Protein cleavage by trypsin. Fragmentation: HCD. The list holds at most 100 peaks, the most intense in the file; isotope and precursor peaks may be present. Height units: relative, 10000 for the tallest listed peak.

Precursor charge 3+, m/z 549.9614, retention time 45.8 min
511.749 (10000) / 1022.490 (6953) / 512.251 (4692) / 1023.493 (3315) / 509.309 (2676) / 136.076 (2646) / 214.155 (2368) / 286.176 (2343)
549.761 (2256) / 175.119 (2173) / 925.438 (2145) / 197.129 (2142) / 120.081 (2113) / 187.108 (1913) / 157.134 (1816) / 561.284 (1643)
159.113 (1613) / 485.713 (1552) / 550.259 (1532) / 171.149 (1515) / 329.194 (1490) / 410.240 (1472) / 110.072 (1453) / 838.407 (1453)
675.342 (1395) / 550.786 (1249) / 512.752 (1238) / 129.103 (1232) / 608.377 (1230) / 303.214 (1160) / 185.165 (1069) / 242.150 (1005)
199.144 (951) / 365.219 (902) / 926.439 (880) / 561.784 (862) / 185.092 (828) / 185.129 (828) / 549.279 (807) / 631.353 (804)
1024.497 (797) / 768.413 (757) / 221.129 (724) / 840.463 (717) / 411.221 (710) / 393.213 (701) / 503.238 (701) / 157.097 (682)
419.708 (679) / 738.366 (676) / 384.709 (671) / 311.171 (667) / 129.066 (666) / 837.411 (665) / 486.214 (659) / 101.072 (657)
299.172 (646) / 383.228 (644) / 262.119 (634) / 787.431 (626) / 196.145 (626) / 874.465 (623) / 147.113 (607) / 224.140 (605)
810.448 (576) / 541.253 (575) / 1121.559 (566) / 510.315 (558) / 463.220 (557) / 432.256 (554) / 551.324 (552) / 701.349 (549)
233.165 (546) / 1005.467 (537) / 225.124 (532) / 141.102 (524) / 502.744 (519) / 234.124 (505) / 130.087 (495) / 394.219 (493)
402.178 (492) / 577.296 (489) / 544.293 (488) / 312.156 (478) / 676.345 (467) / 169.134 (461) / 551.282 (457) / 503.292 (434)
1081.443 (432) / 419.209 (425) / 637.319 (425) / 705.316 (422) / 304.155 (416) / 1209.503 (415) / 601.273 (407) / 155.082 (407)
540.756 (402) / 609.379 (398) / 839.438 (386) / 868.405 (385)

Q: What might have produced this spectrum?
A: QLSVVVPSYNEEKR, probability 99%

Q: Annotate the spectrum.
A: y1 +R (175.119) | y2 +K (303.214) | y3 +E (432.256) | y5 +NE (675.342) | y6 +Y (838.407) | y6++ (419.708) | y7 +S (925.438) | y7++ (463.220) | y8 +P (1022.490) | y8++ (511.749) | y9 +V (1121.559) | y9++ (561.284) | b2 +QL (242.150) | y8-NH3 (1005.467) | y8-H2O++ (502.744) | y8-NH3++ (503.238) | b2-H2O (224.140) | b2-NH3 (225.124) | b3-H2O (311.171) | b3-NH3 (312.156) | b4-H2O (410.240) | b4-NH3 (411.221) | b5-H2O (509.309) | b6-H2O (608.377) | a1 (101.072) | a2 (214.155) | int. PS-CO (157.097) | int. SV-CO (159.113) | int. VP-CO (169.134) | int. VV-CO (171.149) | int. PS (185.092) | int. SV (187.108) | int. VP (197.129) | int. VV (199.144) | int. SVV (286.176) | int. VVPS (383.228) | imm Y (136.076) | b5-H2O isotope (510.315) | y8++ isotope (512.251) | y8++ 2nd isotope (512.752) | y9++ isotope (561.784) | b6-H2O isotope (609.379) | y5 isotope (676.345) | y7 isotope (926.439) | y8 isotope (1023.493) | y8 2nd isotope (1024.497)

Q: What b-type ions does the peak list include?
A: b2.